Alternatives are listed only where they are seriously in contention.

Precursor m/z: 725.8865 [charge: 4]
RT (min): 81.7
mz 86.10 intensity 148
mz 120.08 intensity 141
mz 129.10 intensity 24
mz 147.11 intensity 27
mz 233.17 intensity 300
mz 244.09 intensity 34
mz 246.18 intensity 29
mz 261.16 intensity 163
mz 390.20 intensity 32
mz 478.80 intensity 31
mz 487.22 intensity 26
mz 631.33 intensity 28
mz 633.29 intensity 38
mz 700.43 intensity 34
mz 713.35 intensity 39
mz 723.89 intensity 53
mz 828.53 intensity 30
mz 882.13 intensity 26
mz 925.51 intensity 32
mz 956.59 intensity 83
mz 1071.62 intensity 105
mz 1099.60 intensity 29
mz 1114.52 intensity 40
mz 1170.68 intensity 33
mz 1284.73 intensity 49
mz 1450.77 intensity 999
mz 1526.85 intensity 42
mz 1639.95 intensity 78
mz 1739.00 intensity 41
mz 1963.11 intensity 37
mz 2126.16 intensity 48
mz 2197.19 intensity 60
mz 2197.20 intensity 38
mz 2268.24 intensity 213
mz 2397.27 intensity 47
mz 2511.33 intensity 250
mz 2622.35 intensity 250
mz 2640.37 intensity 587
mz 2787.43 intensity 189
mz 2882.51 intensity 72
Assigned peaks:
147.11	y(1)
246.18	y(2)
700.43	y(6)
828.53	y(7)
956.59	y(9)
478.80	y(9)++
1071.62	y(10)
1170.68	y(11)
1284.73	y(12)
1526.85	y(14)
1639.95	y(15)
1739.00	y(16)
1963.11	y(18)
2126.16	y(19)
2197.20	y(20)
2268.24	y(21)
2397.27	y(22)
2511.33	y(23)
2640.37	y(24)
2787.43	y(25)
261.16	b(2)
390.20	b(3)
633.29	b(5)
129.10	y(1)-H2O
2622.35	y(24)-H2O
487.22	b(4)-NH3
233.17	a(2)
1450.77	p++
244.09	internal EN
86.10	imm(L/I)
120.08	imm(F)
Peptide: LFENEAAYSHVIELNVDGAKQNVIVK - 0.99
PTMs: none | Monoisotopic mass: 2899.5080 Da | Precursor error: +3.1 ppm | Matched intensity: 92% | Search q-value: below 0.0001 | Protein: Large ribosomal subunit protein bL25 (rplY, A0AAE2U4I8) | Location: 52-77 | Precursor neutral mass: 2899.517 Da | Residues the ladder does not order: S9-H10, E13-L14, G18-A19, Q21-I24

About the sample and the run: The sample was taken from Pseudomonas fluorescens. Sample conditions: material: cells; medium: BHI broth; time: 24 h growth; extract: whole-cell lysate, tryptic digest. The protease here was trypsin. Instrument of acquisition: TripleTOF 6600.